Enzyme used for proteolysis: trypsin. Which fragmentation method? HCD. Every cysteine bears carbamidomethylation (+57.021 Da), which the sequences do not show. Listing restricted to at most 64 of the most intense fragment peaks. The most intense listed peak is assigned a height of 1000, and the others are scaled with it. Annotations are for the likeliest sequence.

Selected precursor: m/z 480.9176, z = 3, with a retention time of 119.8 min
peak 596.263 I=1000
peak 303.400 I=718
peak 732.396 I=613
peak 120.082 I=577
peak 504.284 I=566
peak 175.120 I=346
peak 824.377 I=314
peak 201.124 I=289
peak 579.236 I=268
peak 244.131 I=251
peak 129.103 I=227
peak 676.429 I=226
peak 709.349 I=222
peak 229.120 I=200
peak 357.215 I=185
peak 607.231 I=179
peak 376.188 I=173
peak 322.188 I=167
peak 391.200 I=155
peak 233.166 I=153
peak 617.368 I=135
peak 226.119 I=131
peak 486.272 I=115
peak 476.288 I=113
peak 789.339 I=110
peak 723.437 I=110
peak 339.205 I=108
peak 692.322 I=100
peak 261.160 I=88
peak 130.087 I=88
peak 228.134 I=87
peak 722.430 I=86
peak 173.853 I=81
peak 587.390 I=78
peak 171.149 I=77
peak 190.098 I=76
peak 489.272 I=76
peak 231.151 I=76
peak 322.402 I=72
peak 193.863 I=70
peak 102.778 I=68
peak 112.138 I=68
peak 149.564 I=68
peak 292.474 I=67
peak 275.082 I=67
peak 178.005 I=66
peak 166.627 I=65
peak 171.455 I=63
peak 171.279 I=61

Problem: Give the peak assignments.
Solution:
120.08 → immonium F
175.12 → y1
201.12 → internal DI-CO
226.12 → b2-H2O
228.13 → internal LN
229.12 → internal DI
233.17 → internal IF-CO
244.13 → b2
261.16 → internal IF
275.08 → internal NC
322.19 → y2
339.21 → b3-H2O
357.22 → b3
376.19 → internal DIF
476.29 → a4
486.27 → b4-H2O
489.27 → internal DIFI
504.28 → b4
579.24 → y4-NH3
596.26 → y4
617.37 → b5
692.32 → y5-NH3
709.35 → y5
732.40 → b6
824.38 → y6

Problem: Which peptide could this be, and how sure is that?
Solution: KDIFIDLNCFR
Confidence in the match: 99%

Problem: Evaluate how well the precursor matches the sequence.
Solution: Calculated m/z: 480.9150; error: +5.4 ppm.